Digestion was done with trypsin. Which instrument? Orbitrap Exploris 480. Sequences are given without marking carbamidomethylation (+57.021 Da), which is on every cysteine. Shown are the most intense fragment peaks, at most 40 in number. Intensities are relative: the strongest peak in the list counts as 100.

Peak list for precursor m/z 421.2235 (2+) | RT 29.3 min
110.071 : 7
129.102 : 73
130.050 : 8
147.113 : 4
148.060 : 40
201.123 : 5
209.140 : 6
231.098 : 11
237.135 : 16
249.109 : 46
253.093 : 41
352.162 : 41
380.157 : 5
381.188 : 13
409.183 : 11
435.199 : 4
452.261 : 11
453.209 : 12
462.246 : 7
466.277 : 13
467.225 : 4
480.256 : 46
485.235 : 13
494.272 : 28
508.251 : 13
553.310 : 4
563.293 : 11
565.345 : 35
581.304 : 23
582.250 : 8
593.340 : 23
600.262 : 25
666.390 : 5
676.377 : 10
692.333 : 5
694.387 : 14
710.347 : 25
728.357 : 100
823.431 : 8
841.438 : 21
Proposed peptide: IKDHVTE [0.99]
Molecular formula: C36H60N10O13 | Calculated monoisotopic mass: 840.4341 Da | Precursor error: -2.0 ppm | Explained intensity: 77% | Cleavages seen: 6 of 6 | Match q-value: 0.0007 | Observed mass: 840.432 Da | Specificity: one end was not made by the enzyme | Stretches of unproven order: none
Assignments: y6 (728.357) | y2 (249.109) | internal KDHV (480.256) | internal DH (253.093) | internal DHV (352.162) | y1 (148.060) | a5 (565.345) | b4 (494.272) | y5 (600.262) | y6-H2O (710.347) | b5 (593.340) | precursor (841.438) | internal HV (237.135) | b6 (694.387) | a4 (466.277) | internal KDH (381.188) | y4 (485.235) | internal DHVT (453.209) | y2-H2O (231.098) | b6-H2O (676.377) | y1-H2O (130.050) | y5-H2O (582.250) | H immonium (110.071) | internal HV-CO (209.140) | internal VT (201.123) | a6 (666.390) | y4-H2O (467.225)